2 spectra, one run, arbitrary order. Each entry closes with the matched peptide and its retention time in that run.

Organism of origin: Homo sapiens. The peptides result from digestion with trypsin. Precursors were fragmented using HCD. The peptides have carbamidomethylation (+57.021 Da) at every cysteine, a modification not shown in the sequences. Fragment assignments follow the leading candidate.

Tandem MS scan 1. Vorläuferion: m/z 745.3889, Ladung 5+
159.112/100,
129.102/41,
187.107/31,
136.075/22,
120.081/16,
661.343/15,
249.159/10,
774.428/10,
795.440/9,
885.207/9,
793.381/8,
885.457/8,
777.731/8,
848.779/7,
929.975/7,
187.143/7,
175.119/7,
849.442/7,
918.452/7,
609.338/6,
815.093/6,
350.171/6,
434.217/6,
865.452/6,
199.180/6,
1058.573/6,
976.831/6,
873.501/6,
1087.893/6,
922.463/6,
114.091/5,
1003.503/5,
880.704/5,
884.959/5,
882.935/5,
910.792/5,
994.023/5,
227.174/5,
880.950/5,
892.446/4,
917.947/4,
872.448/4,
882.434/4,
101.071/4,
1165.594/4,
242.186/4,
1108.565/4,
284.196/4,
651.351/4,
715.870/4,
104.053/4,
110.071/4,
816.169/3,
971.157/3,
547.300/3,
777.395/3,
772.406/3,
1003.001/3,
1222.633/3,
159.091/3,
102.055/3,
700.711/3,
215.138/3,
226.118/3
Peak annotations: 175.119 [y1 +R], 434.217 [y3 +QM], 547.300 [y4 +I], 661.343 [y5 +N], 774.428 [y6 +L], 873.501 [y7 +V], 1058.573 [y9 +GQ], 651.351 [y11++ +DK], 715.870 [y12++ +E], 772.406 [y13++ +L], 865.452 [y14++ +W], 929.975 [y15++ +E], 994.023 [y16++ +K], 700.711 [y17+++ +I], 1165.594 [y19++ +DD], 777.395 [y19+++], 815.093 [y20+++ +L], 848.779 [y21+++ +T], 872.448 [y22+++ +A], 910.792 [y23+++ +D], 976.831 [y25+++ +PT], 187.107 [b2 +SV], 350.171 [b3 +Y], 795.440 [b7], 1108.565 [b10 +PTD], 159.112 [a2], 187.143 [int TL-CO], 215.138 [int TL], 242.186 [int IK], 101.071 [imm(Q)], 102.055 [imm(E)], 104.053 [imm(M)], 120.081 [imm(F)], 136.075 [imm(Y)], 159.091 [imm(W)], 777.731 [y19+++ 13C]
Rank 1: SVYIKGFPTDATLDDIKEWLEDKGQVLNIQMR
Certainty: high, 99%
Elution time: 175.3 minutes

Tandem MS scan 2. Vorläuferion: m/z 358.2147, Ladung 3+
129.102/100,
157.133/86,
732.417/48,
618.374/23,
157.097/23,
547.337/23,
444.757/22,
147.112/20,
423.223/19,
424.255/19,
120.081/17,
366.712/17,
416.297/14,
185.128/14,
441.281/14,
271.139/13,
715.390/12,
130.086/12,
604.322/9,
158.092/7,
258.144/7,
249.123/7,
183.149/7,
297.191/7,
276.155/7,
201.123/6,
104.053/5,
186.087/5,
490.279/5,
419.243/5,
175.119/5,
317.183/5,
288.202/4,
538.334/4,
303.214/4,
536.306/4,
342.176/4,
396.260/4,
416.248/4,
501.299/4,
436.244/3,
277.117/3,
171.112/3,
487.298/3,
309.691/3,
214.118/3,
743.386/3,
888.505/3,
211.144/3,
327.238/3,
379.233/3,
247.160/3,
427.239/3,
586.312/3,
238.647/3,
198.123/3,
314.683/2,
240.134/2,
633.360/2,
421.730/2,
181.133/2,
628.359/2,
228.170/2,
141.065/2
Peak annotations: 147.112 [y1 +K], 303.214 [y2 +R], 416.297 [y3 +L], 547.337 [y4 +M], 618.374 [y5 +A], 309.691 [y5++], 732.417 [y6 +N], 366.712 [y6++], 416.248 [y7++ +V], 888.505 [y8 +G], 444.757 [y8++], 501.299 [y9++ +L], 185.128 [b2 +AL], 129.102 [y1-H2O], 130.086 [y1-NH3], 715.390 [y6-NH3], 436.244 [y8-NH3++], 157.133 [a2], 157.097 [int GV], 158.092 [int NA-CO], 171.112 [int LG], 186.087 [int NA], 214.118 [int VN], 271.139 [int GVN], 342.176 [int GVNA], 104.053 [imm(M)]
Rank 1: ALGVNAMLRK
Certainty: high, 99%
Elution time: 47.1 minutes